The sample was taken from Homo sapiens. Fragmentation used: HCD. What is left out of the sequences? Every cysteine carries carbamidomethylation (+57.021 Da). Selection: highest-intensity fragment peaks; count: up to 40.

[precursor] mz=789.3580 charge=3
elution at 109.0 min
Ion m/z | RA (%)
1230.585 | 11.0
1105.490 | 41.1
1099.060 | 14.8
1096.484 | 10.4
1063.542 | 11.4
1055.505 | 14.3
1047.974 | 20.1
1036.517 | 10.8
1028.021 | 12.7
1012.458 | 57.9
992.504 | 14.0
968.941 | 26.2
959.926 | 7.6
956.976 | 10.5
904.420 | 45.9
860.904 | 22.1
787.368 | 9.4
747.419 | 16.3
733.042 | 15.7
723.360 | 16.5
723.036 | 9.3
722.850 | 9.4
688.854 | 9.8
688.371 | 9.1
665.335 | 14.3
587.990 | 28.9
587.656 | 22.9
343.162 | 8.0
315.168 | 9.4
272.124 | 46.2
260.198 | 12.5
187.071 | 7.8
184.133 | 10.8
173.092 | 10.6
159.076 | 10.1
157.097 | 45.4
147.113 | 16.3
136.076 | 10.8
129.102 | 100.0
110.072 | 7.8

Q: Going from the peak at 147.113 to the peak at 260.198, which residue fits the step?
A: The distance between the peaks is 113.085, which fits the residue mass of leucine or isoleucine (L/I), 113.084.

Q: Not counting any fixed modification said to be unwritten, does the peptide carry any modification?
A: Negative.

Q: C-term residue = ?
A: K, that is, lysine.

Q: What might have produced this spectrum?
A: GVDASESFEDVGHSSDAREMLK (near certain)

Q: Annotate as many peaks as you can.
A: imm. H (110.072), a2 (129.102), y1 (147.113), b2 (157.097), int. AS (159.076), int. DA (187.071), y2 (260.198), b3 (272.124), a4 (315.168), b4 (343.162), y12++ (665.335), y13++ (722.850), y6 (747.419), y14++ (787.368), y15++ (860.904), y16++ (904.420), y17++ (968.941), y18++ (1012.458), y9 (1036.517), y19++ (1047.974), y20-H2O++ (1096.484), y20++ (1105.490), y11 (1230.585)

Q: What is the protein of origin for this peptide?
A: Cytochrome b5 type B (CYB5B, O43169), residues 71 to 92.

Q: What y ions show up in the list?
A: y1, y2, y6, y9, y11, y12, y13, y14, y15, y16, y17, y18, y19 and y20.

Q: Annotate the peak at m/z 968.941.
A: The ion y17++ gives the peak at m/z 968.941; it corresponds to the last 17 residues (ESFEDVGHSSDAREMLK), charge 2+.

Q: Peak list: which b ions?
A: b2, b3 and b4.